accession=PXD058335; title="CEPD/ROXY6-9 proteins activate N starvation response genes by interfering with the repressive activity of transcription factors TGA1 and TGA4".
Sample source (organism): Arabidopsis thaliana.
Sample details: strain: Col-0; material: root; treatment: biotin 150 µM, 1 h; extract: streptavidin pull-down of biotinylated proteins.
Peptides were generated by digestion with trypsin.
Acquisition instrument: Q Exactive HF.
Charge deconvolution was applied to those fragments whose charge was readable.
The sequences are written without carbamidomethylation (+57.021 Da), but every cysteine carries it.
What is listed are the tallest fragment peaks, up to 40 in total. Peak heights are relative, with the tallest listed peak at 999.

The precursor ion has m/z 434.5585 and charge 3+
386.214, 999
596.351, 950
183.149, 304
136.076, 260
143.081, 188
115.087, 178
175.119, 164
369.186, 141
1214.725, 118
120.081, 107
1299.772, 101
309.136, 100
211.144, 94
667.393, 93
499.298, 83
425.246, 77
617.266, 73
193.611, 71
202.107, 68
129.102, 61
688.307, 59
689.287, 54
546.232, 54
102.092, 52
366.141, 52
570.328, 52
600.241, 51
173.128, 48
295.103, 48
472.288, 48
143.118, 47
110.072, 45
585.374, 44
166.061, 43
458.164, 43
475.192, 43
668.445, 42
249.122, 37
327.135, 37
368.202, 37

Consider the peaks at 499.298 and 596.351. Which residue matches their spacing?
The distance between the peaks is 97.053, which fits the residue mass of proline (P), 97.053.

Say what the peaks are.
| m/z | ion |
|---|---|
| 175.119 | y1 |
| 386.214 | y3 |
| 193.611 | y3++ |
| 499.298 | y4 |
| 596.351 | y5 |
| 667.393 | y6 |
| 143.081 | b2 |
| 368.202 | y3-H2O |
| 369.186 | y3-NH3 |
| 617.266 | b7-H2O |
| 688.307 | b8-H2O |
| 689.287 | b8-NH3 |
| 115.087 | a2 |
| 183.149 | internal-PI-CO |
| 211.144 | internal-PI |
| 136.076 | imm. Y |

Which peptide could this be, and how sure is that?
AAYGNGTAPIPNR
Probability: 99%

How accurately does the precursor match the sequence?
Error +1.0 ppm vs. calculated m/z 434.5581.